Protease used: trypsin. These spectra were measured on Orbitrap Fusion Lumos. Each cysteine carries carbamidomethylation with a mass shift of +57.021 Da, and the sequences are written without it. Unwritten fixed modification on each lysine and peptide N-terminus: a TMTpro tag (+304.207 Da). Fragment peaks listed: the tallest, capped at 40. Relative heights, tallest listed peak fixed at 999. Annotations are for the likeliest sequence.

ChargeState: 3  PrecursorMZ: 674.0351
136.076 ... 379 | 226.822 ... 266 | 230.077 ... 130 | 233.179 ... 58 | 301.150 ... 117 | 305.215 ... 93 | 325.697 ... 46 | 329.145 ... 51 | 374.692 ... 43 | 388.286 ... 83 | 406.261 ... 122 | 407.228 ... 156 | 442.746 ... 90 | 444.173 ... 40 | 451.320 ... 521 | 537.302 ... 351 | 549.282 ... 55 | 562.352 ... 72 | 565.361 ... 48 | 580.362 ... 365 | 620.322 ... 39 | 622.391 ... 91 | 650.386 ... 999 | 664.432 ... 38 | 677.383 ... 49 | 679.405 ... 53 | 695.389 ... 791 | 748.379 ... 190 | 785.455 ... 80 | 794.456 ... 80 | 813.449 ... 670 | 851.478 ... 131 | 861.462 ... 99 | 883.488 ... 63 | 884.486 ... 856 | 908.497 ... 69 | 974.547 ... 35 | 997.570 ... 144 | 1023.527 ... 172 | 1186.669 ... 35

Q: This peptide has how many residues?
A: Its length is 12 residues.

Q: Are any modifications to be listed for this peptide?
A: No modification to report.

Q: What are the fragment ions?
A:
mz,ion
136.076,immonium Y
305.215,cleaved tag
406.261,a1
451.320,y1
549.282,b2
565.361,y2
620.322,b3
679.405,y3
748.379,b4
861.462,b5
883.488,y5
974.547,b6

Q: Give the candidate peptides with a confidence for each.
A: EDAQLLYGFNNK
ID confidence: strong, 95%
Other candidates: n/a
Apparently also in the isolation window: TMLYAINGGVDEK (3+, m/z 673.71): b2 537.302, y2 580.362, b3 650.386, y3 695.389, y4 794.456, b4 813.449, y5 851.478, b5 884.486, y6 908.497, b6 997.570